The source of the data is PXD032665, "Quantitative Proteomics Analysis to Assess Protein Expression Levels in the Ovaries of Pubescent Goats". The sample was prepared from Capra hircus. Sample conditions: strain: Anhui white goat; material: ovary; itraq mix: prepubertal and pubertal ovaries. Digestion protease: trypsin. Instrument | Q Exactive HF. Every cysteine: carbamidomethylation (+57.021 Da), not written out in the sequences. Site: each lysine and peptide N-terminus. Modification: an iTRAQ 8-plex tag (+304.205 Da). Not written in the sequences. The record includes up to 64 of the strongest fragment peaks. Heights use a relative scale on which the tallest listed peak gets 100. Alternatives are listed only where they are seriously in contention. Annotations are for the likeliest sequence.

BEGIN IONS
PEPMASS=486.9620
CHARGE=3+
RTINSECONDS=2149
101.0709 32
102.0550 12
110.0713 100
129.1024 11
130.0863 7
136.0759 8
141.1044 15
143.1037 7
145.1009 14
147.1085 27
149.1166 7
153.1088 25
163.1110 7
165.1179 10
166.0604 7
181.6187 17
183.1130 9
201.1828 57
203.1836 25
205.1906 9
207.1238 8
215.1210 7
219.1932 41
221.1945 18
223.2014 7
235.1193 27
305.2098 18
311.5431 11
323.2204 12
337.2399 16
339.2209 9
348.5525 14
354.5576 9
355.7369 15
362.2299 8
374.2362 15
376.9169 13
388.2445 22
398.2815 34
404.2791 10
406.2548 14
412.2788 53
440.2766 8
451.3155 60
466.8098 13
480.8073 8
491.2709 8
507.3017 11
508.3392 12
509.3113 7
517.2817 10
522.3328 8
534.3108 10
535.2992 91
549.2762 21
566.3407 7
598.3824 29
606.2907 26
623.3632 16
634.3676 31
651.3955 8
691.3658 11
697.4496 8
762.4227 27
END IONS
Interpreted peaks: b2 = 535.2992, y1 = 451.3155, immonium Q = 101.0709, b3 = 634.3676, y2 = 598.3824, b4 = 762.4227, intact tag = 305.2098, b1 = 406.2548, immonium E = 102.0550, a2 = 507.3017, y3 = 697.4496
Match: TEVQVFK [almost certain, 98%]
Modified residues: only the fixed ones | Molecular formula: C53[13C]14H111N15[15N]2O18 | Theoretical neutral mass: 1457.8703 Da | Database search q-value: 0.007 | Measured neutral mass: 1457.864 Da | Order taken from the database: none